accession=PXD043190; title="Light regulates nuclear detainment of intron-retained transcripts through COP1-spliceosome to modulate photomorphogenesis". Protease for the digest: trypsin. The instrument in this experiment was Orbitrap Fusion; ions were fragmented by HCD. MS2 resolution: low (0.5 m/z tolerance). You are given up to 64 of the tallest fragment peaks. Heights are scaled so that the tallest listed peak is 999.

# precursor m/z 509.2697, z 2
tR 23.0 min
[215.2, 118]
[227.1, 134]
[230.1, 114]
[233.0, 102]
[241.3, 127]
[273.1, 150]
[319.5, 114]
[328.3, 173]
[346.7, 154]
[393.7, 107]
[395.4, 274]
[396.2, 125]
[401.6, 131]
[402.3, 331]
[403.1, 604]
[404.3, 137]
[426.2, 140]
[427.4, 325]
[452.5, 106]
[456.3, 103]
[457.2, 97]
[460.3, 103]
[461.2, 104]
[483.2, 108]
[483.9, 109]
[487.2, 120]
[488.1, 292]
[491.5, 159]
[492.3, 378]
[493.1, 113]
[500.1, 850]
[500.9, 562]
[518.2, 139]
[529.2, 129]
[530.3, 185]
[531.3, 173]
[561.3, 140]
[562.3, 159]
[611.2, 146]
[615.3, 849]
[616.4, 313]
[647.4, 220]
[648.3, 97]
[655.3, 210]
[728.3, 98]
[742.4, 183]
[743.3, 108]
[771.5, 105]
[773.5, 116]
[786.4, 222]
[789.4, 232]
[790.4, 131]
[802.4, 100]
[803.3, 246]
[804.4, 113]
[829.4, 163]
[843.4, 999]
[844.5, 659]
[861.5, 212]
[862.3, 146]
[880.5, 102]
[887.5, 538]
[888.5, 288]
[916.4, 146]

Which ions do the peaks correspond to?
403.1 -> y(3) +IDR, 518.2 -> y(4) +D, 647.4 -> y(5) +E, 803.3 -> y(6) +R, 402.3 -> y(6)++, 215.2 -> b(2) +IT, 615.3 -> b(5) +RED, 728.3 -> b(6) +I, 843.4 -> b(7) +D, 273.1 -> y(2)-NH3, 483.2 -> b(4)-NH3, 404.3 -> y(3) iso1, 616.4 -> b(5) iso1, 648.3 -> y(5) iso1, 804.4 -> y(6) iso1, 844.5 -> b(7) iso1

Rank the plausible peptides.
ITREDIDR
Reliability: 99%

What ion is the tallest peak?
What appears at m/z 843.4 is b(7), namely the first 7 residues (ITREDID), charge 1+.